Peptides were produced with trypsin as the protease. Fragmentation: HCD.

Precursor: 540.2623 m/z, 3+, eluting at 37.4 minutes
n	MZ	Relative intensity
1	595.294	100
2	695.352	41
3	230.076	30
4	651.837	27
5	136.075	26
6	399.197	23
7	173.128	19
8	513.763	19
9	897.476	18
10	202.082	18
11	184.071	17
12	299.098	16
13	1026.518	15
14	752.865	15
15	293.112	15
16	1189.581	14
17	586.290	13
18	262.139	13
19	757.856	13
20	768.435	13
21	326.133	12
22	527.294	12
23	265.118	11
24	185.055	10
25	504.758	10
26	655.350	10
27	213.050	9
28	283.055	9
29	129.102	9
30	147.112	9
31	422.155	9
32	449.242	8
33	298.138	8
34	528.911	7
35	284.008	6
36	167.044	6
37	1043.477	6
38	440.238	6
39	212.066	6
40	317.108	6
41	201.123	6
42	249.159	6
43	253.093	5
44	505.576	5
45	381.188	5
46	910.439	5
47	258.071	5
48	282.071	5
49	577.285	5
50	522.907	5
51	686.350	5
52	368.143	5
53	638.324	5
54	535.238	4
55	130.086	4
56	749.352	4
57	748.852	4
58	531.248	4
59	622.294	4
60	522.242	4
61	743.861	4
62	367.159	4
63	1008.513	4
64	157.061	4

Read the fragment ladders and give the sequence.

The neutral mass of the precursor (m/z 540.2623, 3+) is 1617.765 Da.

y ladder, starting at 19.018 for water plus a proton, read from the C-terminus:
y1 147.112: +128.094 = K
y2 262.139: +115.027 = D
y3 399.197: +137.058 = H
y4 527.294: +128.097 = K
y5 655.350: +128.056 = Q
y6 768.435: +113.085 = L/I
y7 897.476: +129.041 = E
y8 1026.518: +129.042 = E
y9 1189.581: +163.063 = Y
Between the last y ion and the whole peptide (MH+): 429.19 = unidentified residues

With a proton (1.007) as the starting point, the b ladder from the N-terminus reads:
b2 230.076: +229.069 = possibly D + N
b3 317.108: +87.032 = S

b 317.108 plus y 1189.581 differs from the neutral mass plus two protons by 113.09 = L/I

Together the steps give <gap 229.069>SLYEELQKHDK, with each open stretch written as its mass. Read L as L or I.

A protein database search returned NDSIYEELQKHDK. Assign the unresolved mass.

229.069: ND, 229.070 by calculation
Total: 1617.763 Da calculated, 1617.765 Da from the precursor.

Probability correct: 0.99
Fragment ions: 595.294 [y9++], 695.352 [y11++], 230.076 [b2+], 651.837 [y10++], 136.075 [immonium Y], 399.197 [y3+], 173.128 [internal-SI-CO], 513.763 [y8++], 897.476 [y7+], 202.082 [a2+], 299.098 [b3-H2O+], 1026.518 [y8+], 752.865 [y12++], 293.112 [internal-YE], 1189.581 [y9+], 586.290 [y9-H2O++], 262.139 [y2+], 768.435 [y6+], 527.294 [y4+], 265.118 [internal-YE-CO], 504.758 [y8-H2O++], 655.350 [y5+], 213.050 [b2-NH3+], 129.102 [y1-H2O+], 147.112 [y1+], 422.155 [internal-YEE], 449.242 [y7++], 440.238 [y7-H2O++], 212.066 [b2-H2O+], 317.108 [b3+], 201.123 [internal-SI], 253.093 [internal-HD], 381.188 [y3-H2O+], 686.350 [y11-H2O++], 638.324 [y5-NH3+], 535.238 [internal-IYEE], 130.086 [y1-NH3+], 743.861 [y12-H2O++], 1008.513 [y8-H2O+]